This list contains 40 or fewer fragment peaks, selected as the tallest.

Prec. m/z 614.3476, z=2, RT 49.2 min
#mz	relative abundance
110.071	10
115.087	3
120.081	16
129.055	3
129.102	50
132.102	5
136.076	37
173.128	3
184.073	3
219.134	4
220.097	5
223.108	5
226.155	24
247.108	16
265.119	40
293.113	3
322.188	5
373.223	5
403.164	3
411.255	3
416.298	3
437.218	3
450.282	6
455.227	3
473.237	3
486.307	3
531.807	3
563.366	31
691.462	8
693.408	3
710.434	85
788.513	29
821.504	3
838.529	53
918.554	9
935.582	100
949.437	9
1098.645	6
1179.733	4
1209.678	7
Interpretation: EYPKFLKRF
Confidence: 99%
Mods: none
Monoisotopic mass: 1226.6812 Da
Error: -0.4 ppm
Backbone bonds with an ion: 8 of 8
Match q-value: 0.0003
Species: Homo sapiens
Order taken from the database: none
Assigned peaks: y7 = 935.582 | y5 = 710.434 | y6 = 838.529 | a2 = 265.119 | Y immonium = 136.076 | y4 = 563.366 | internal PK = 226.155 | F immonium = 120.081 | y7-NH3 = 918.554 | y3 = 450.282 | y8 = 1098.645 | y2 = 322.188 | internal PKF = 373.223 | y6-NH3^2 = 411.255 | y5-NH3 = 693.408 | b2 = 293.113 | internal PKFL = 486.307 | y6-NH3 = 821.504 | b8^2 = 531.807

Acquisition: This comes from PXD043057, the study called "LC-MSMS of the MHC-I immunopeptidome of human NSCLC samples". Organism: Homo sapiens. Conditions of this sample: material: lung tumor tissue; clinical group: non-small cell lung carcinoma; extract: MHC class I immunoprecipitation (W6/32), eluted peptides. There was no protease digestion in this experiment. Instrument: orbitrap.